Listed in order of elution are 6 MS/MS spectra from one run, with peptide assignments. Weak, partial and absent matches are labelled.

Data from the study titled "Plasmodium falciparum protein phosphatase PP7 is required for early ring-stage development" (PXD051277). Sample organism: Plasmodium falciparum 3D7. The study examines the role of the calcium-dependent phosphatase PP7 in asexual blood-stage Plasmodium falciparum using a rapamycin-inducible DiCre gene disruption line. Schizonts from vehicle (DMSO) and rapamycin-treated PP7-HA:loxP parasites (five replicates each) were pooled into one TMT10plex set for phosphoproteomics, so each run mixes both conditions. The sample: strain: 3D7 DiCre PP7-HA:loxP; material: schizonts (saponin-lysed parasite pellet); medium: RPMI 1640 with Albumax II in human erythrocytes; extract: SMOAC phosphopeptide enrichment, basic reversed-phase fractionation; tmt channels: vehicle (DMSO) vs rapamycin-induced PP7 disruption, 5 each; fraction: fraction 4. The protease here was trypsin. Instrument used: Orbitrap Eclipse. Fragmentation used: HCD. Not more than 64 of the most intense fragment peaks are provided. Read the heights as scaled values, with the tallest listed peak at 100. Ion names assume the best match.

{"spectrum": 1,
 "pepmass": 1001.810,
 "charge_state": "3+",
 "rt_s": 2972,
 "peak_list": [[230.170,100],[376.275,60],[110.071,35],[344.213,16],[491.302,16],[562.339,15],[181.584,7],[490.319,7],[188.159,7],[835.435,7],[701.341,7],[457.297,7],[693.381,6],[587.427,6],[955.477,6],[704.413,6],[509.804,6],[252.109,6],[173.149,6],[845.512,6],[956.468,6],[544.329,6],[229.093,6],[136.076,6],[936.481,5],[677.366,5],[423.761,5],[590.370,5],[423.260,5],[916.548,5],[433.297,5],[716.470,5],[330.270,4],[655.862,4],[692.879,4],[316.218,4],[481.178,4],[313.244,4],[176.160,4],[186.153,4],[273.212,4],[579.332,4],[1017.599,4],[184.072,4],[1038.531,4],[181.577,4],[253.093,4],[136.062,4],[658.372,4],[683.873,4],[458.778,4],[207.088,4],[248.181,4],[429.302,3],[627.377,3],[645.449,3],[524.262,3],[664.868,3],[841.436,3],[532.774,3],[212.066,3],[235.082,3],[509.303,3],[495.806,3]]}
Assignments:
230.170	whole tag
376.275	y1
423.260	b3²⁺
423.761	b3²⁺ M+1
458.778	b4²⁺
491.302	y2
509.303	b5²⁺
509.804	b5²⁺ M+1
544.329	y3-H2O
562.339	y3
579.332	b7-H3PO4²⁺
587.427	b1
677.366	y4
716.470	b2
835.435	y6
845.512	b3
916.548	b4
936.481	y7
1017.599	b5
Proposed peptides:
1. (tmt)-K(tmt)EEATAS(ph)TS(ph)GAANQTTGTDADK(tmt) as its M+2 isotope [35%]
2. (tmt)-K(tmt)EEATAS(ph)TSGAANQT(ph)TGTDADK(tmt) as its M+2 isotope [35%]
3. (tmt)-K(tmt)EEATAS(ph)T(ph)SGAANQTTGTDADK(tmt) as its M+2 isotope [20%]
The peaks do not settle the modification site.
Precursor neutral mass: 3002.408 Da (M+2 peak)

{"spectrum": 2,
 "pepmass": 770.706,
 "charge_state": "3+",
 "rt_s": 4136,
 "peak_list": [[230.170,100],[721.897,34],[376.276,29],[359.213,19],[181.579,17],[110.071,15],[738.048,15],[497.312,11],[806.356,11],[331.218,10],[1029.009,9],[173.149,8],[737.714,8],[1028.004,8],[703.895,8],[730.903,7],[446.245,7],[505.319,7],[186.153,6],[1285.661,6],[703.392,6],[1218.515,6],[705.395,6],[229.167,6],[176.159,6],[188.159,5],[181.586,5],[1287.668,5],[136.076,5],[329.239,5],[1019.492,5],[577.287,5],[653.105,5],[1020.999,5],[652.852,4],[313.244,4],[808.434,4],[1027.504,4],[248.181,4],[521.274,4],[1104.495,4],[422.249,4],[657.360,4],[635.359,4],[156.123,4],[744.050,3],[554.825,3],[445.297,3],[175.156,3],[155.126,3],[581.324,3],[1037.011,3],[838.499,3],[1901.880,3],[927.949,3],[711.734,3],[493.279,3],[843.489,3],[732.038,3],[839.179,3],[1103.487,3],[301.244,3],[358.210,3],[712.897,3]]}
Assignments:
230.170	whole tag
331.218	a1
359.213	b1
376.276	y1
446.245	b2
497.312	y4²⁺
505.319	y2
554.825	y5²⁺
577.287	b3
703.392	y8-H3PO4²⁺
703.895	y8-H3PO4²⁺ M+1
737.714	precursor-H3PO4³⁺
738.048	precursor-H3PO4³⁺ M+1
806.356	b5
1103.487	b8-H3PO4
1104.495	b8-H3PO4 M+1
1218.515	b9-H3PO4
Proposed peptides:
1. (tmt)-ESMNDLS(ph)DDK(tmt)MEK(tmt) as its M+1 isotope [99%]
Elemental formula: C84[13C]12H161N19[15N]3O36PS2 | Calculated mass: 2308.0937 Da | Matched intensity: 49% | Cleavages seen: 8 of 12 | Precursor neutral mass: 2309.096 Da (M+1 peak)

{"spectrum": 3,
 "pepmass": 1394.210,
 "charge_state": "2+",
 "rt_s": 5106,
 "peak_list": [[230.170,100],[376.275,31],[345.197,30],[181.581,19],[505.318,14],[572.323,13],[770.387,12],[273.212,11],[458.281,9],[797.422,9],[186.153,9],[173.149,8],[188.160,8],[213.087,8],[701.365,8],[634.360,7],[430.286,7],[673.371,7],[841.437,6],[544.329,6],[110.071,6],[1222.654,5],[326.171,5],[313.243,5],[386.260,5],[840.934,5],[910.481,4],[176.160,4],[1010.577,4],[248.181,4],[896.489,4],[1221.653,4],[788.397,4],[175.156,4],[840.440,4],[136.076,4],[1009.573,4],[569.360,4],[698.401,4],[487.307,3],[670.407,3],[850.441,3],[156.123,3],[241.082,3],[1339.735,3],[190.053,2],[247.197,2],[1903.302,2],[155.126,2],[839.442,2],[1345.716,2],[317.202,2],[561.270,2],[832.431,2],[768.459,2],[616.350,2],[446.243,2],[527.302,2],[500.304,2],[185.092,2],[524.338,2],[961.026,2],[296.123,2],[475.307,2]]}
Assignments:
136.076	Imm-Y
230.170	whole tag
317.202	a1
326.171	internal PDI
345.197	b1
376.275	y1
430.286	a2
458.281	b2
487.307	y2-H2O
505.318	y2
544.329	a3
569.360	internal PK(tmt)N
572.323	b3
616.350	y3-H2O
634.360	y3
673.371	a4
698.401	internal PK(tmt)NE
701.365	b4
770.387	b5-H3PO4
797.422	y4
840.440	b11-H3PO4²⁺
896.489	y5
910.481	internal PK(tmt)NEPD
1009.573	y6
1010.577	y6 M+1
1221.653	y8
1222.654	y8 M+1
Proposed peptides:
1. (tmt)-DLNES(ph)PK(tmt)NEPDIVYEEK(tmt) as its M+1 isotope [98%]
Elemental formula: C111[13C]12H196N24[15N]3O43P | Calculated mass: 2785.4032 Da | Matched intensity: 67% | Cleavages seen: 11 of 16 | Precursor neutral mass: 2786.405 Da (M+1 peak)

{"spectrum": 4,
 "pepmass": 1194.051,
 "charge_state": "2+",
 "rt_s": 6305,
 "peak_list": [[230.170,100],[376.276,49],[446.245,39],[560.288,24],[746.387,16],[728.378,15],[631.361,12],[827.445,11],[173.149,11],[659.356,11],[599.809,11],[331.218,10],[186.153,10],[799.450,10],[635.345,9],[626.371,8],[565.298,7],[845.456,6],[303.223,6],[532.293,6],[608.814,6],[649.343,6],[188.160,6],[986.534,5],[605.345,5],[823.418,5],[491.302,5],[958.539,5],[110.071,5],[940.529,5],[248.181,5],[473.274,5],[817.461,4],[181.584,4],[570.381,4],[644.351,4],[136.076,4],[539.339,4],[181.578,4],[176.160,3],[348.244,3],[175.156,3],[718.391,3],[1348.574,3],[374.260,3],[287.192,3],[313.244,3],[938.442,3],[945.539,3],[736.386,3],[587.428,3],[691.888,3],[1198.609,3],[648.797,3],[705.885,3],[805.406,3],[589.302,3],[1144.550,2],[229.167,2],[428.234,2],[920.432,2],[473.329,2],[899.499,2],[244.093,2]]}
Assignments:
136.076	Imm-Y
230.170	whole tag
303.223	a1
331.218	b1
376.276	y1
428.234	b2-H2O
446.245	b2
491.302	y2
532.293	a3
560.288	b3
605.345	y3
631.361	a4
659.356	b4
718.391	a5
728.378	b5-H2O
736.386	y4
746.387	b5
805.406	y5-H2O
817.461	a6
823.418	y5
827.445	b6-H2O
845.456	b6
920.432	y6-H2O
938.442	y6
940.529	b7-H2O
958.539	b7
Proposed peptides:
1. (tmt)-TDNVSVIY(ph)MDDSMNDK(tmt) as its M+2 isotope [90%]
Elemental formula: C91[13C]8H160N21[15N]2O38PS2 | Calculated mass: 2384.0683 Da | Matched intensity: 67% | Cleavages seen: 13 of 15 | Precursor neutral mass: 2386.087 Da (M+2 peak)

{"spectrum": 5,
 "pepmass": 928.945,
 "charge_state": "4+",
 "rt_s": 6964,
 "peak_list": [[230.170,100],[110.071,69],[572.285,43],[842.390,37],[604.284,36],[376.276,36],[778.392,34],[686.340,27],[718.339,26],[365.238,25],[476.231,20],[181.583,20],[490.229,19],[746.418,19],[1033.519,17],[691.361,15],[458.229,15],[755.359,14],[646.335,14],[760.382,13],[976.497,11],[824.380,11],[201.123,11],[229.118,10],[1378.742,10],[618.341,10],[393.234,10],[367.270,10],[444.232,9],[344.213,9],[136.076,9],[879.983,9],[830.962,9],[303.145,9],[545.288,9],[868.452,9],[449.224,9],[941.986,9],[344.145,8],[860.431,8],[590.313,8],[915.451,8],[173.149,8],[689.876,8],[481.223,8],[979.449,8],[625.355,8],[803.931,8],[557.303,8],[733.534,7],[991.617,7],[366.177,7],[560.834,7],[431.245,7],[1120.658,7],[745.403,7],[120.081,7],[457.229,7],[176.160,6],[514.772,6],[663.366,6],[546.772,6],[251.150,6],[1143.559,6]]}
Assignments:
110.071	Imm-H
120.081	Imm-F
136.076	Imm-Y
201.123	internal LD-CO
229.118	internal LD
230.170	whole tag
251.150	internal HL
344.145	internal DLD
365.238	a1
366.177	internal HLD
367.270	y2²⁺
376.276	y1
393.234	b1
457.229	internal LDLD
481.223	b6-H2O²⁺
490.229	b6²⁺
546.772	b7²⁺
560.834	y5²⁺
590.313	b3-CH4SO
604.284	b8²⁺
625.355	y6²⁺
689.876	y7²⁺
691.361	b4-CH4SO
718.339	b10²⁺
733.534	y2
746.418	y8²⁺
755.359	b4
778.392	b5-CH4SO
803.931	y9²⁺
824.380	b5-H2O
842.390	b5
868.452	y10²⁺
915.451	b6-CH4SO
941.986	y11²⁺
976.497	y12-H3PO4²⁺
979.449	b6
991.617	y4
1033.519	y13-H3PO4²⁺
1120.658	y5
1143.559	b8-CH4SO
1378.742	y7
Proposed peptides:
1. (tmt)-YM(ox)NTSHLDLDINS(ph)FEDIEEEEEK(tmt)K(tmt) as its M+1 isotope [98%]
Elemental formula: C149[13C]12H251N33[15N]3O59PS | Calculated mass: 3710.7519 Da | Matched intensity: 71% | Cleavages seen: 17 of 23 | Precursor neutral mass: 3711.751 Da (M+1 peak)

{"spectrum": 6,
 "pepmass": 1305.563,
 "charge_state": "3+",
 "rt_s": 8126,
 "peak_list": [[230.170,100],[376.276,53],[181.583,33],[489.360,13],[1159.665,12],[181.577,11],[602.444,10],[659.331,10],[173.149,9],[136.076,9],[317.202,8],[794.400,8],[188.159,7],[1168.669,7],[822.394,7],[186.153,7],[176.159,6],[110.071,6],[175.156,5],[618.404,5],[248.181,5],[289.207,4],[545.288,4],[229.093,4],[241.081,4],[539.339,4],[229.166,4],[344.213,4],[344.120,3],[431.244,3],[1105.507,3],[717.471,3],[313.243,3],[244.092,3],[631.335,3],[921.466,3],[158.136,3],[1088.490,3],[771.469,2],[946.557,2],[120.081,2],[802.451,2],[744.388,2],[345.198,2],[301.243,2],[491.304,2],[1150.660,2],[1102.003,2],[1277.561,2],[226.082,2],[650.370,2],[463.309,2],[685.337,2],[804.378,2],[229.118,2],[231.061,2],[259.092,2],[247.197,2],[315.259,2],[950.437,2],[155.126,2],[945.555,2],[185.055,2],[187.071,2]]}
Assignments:
120.081	Imm-F
136.076	Imm-Y
230.170	whole tag
289.207	a1
317.202	b1
344.120	internal NND
376.276	y1
431.244	b2
489.360	y2
545.288	b3
602.444	y3
631.335	a4
659.331	b4
717.471	y4
794.400	a5
804.378	b5-H2O
822.394	b5
921.466	b6
945.555	y6
1105.507	b8-H3PO4
Proposed peptides:
1. (tmt)-SNNNYVS(ph)DDTNEK(tmt)DS(ph)DYFY(ph)NNDILK(tmt) [20%]
2. (tmt)-SNNNYVS(ph)DDTNEK(tmt)DS(ph)DY(ph)FYNNDILK(tmt) [20%]
3. (tmt)-SNNNYVS(ph)DDT(ph)NEK(tmt)DS(ph)DYFYNNDILK(tmt) [15%]
4. (tmt)-SNNNYVS(ph)DDTNEK(tmt)DSDY(ph)FY(ph)NNDILK(tmt) [10%]
The peaks do not settle the modification site.
Precursor neutral mass: 3913.667 Da